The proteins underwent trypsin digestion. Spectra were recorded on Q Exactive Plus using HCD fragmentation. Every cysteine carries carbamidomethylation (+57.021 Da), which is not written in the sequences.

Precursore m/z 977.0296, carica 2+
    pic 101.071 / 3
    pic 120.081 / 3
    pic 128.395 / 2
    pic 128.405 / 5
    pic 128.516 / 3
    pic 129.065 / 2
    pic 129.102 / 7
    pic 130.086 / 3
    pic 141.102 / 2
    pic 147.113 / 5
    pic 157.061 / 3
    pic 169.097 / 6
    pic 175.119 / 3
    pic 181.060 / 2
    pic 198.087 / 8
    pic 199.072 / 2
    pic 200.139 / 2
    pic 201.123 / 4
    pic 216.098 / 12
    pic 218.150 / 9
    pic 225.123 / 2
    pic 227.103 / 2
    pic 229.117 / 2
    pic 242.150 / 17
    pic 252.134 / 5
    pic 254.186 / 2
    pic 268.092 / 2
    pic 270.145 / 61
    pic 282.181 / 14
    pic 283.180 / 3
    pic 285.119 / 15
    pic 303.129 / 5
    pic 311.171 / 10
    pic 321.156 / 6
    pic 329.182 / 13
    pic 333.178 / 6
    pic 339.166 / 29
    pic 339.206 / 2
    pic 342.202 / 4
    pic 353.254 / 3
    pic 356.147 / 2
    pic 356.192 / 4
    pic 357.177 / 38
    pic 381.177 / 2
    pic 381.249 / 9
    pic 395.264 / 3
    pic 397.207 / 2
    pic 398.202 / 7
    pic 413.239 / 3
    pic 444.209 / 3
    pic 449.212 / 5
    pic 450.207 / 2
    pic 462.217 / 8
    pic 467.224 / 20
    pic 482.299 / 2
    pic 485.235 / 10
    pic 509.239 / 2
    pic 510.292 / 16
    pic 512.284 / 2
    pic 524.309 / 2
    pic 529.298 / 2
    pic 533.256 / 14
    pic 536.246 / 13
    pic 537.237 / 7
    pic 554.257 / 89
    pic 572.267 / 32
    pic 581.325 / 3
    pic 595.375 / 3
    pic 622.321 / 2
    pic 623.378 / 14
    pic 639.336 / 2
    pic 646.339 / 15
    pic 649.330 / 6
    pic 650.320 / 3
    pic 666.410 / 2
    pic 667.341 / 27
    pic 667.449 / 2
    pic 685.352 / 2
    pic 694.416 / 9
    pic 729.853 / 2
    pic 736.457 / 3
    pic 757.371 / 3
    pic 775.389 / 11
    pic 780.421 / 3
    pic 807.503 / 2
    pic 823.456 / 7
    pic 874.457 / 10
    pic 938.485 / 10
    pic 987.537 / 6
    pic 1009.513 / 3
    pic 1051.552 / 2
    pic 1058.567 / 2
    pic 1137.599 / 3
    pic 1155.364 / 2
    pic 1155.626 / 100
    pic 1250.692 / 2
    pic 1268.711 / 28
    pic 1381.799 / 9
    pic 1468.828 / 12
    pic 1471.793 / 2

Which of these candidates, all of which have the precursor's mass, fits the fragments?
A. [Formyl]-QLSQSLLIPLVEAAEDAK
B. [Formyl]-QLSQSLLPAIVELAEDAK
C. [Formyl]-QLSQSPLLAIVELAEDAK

Selected: B, [Formyl]-QLSQSLLPAIVELAEDAK.

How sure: 0.90
Marked peaks: immonium Q at 101.071, a1 at 129.065, y1-H2O at 129.102, y1-NH3 at 130.086, int(PA-CO) at 141.102, y1 at 147.113, b1 at 157.061, int(PA) at 169.097, int(SQ-H2O) at 198.087, y2-H2O at 200.139, y2-NH3 at 201.123, int(SQ) at 216.098, y2 at 218.150, int(VE) at 229.117, a2 at 242.150, b2-H2O at 252.134, b2 at 270.145, int(LPA) at 282.181, int(SQS-H2O) at 285.119, int(SQS) at 303.129, a3 at 329.182, y3 at 333.178, b3-H2O at 339.166, int(IVE) at 342.202, b3 at 357.177, int(PAIV) at 381.249, int(LLPA) at 395.264, int(AIVE) at 413.239, y4-H2O at 444.209, y4 at 462.217, b4-H2O at 467.224, b4 at 485.235, int(PAIVE) at 510.292, y5 at 533.256, b5-H2O at 554.257, b5 at 572.267, int(PAIVEL) at 623.378, y6 at 646.339, b6-H2O at 667.341, b6 at 685.352, y7-H2O at 757.371, y7 at 775.389, b7-H2O at 780.421, y8 at 874.457, y9 at 987.537, y10 at 1058.567, y11 at 1155.626, y12-H2O at 1250.692, y12 at 1268.711, y13 at 1381.799, y14 at 1468.828